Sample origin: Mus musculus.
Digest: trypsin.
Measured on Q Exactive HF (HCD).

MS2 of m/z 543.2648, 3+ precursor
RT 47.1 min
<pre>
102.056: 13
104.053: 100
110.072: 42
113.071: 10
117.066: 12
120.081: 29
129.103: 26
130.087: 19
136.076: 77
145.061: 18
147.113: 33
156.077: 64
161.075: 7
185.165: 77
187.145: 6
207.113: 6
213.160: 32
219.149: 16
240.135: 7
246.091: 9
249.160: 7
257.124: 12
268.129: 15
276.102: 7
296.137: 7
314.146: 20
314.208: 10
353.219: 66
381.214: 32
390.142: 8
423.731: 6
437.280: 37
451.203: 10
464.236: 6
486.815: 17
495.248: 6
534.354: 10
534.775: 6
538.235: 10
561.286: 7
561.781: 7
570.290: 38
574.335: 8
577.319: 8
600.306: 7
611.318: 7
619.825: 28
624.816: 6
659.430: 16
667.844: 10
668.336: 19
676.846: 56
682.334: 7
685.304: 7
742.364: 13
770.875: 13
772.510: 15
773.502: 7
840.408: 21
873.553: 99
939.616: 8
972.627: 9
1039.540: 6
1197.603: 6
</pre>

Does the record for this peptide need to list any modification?
None to report.

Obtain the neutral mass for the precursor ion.
(m/z − 1.00728) × 3 = 1626.773 Da.

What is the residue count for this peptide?
Number of residues: 15.

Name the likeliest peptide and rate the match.
SGMNVARLNFSHGTH
Confidence in the match: firm
Other contenders: none found

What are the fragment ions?
156.077,y1
257.124,y2
314.146,y3
451.203,y4
538.235,y5
685.304,y6
534.775,y9++
570.290,y10++
619.825,y11++
676.846,y12++
742.364,y13++
495.248,y13+++
770.875,y14++
145.061,b2
276.102,b3
390.142,b4
296.137,y3-H2O
561.286,y10-H2O++
561.781,y10-NH3++
611.318,y11-NH3++
667.844,y12-H2O++
668.336,y12-NH3++
117.066,a2
246.091,internal MN
104.053,immonium M
110.072,immonium H
120.081,immonium F